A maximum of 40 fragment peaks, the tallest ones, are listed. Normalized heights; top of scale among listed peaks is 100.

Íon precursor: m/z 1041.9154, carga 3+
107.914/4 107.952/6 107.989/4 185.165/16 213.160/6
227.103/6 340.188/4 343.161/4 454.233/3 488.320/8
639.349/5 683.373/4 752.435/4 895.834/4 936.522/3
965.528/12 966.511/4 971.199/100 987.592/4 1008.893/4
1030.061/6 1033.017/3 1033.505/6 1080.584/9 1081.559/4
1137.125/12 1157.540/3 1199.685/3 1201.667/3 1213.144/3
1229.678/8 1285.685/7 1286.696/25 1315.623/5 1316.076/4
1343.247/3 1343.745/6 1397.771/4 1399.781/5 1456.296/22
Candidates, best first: {"VIPELNGKLTGMAFRVPTPDVSVVDLTVR": "probable, 90%"}
Formula: C140H235N37O41S
Cleavages seen: 12 of 28
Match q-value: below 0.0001
Organism: Cellulophaga lytica
Annotation: 488.320 y4, 987.592 y9, 1199.685 y11, 1397.771 y13, 1030.061 y19++, 1080.584 y20++, 1137.125 y21++, 1229.678 y23++, 1286.696 y24++, 1343.247 y25++, 1456.296 y27++, 971.199 y27+++, 1008.893 y28+++, 213.160 b2, 185.165 a2, 340.188 internal IPE, 454.233 internal PELN, 639.349 internal PELNGK, 1343.745 y25++ isotope

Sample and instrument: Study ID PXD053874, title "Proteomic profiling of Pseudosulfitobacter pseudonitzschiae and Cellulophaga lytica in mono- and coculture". Species in the dataset: Cellulophaga lytica and Pseudosulfitobacter pseudonitzschiae. Conditions of this sample: material: cells from agar colonies; medium: RMAR agar (1.2% agar). Proteolytic enzyme: trypsin. Precursors were fragmented using HCD; instrument: Orbitrap Exploris 480.